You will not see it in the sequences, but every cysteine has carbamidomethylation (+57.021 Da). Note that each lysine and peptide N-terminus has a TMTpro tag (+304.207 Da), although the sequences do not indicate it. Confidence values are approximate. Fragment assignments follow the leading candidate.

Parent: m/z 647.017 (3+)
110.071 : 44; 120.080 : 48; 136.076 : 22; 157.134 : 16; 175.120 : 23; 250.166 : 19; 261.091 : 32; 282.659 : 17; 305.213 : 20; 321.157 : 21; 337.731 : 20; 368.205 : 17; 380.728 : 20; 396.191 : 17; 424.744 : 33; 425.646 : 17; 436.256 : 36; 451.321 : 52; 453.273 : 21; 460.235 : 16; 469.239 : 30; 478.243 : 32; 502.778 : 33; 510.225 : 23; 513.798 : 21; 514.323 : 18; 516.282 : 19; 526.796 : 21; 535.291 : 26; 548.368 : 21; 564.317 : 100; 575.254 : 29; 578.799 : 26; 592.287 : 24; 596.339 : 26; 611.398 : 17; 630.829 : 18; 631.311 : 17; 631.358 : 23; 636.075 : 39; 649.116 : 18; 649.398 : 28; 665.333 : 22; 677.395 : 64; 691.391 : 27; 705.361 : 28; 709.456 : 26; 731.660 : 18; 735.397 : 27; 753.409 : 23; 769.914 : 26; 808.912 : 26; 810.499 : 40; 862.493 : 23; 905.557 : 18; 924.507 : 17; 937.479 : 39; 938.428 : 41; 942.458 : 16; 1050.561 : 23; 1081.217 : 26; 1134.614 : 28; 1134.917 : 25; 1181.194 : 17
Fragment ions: [(564.317, "b2"), (677.395, "b3"), (937.479, "b5"), (436.256, "b1"), (478.243, "y4"), (575.254, "y5-17"), (705.361, "y6"), (649.398, "a3"), (592.287, "y5"), (1050.561, "b6"), (175.120, "y1"), (136.076, "imm Y"), (321.157, "y2-17"), (305.213, "intact tag"), (460.235, "y4-18")]
Best match: MQLMELAILNGT(-18.01)YR, 85%
Modified residues: dehydration on T12 | Formula: C80[13C]7H144N20[15N]2O23S2 | Calculated monoisotopic mass: 1938.0392 Da | Share of listed intensity explained: 29% | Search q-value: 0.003 | Source protein: KH domain-containing RNA-binding protein QKI (QKI, Q96PU8) | Observed mass: 1938.029 Da | Stretches of unproven order: M4-E5, A7-I8, G11-Y13

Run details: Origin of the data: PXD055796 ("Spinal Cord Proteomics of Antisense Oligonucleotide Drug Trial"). Source species: Homo sapiens. Digest: trypsin. Mass spectrometer Orbitrap Astral, fragmentation HCD.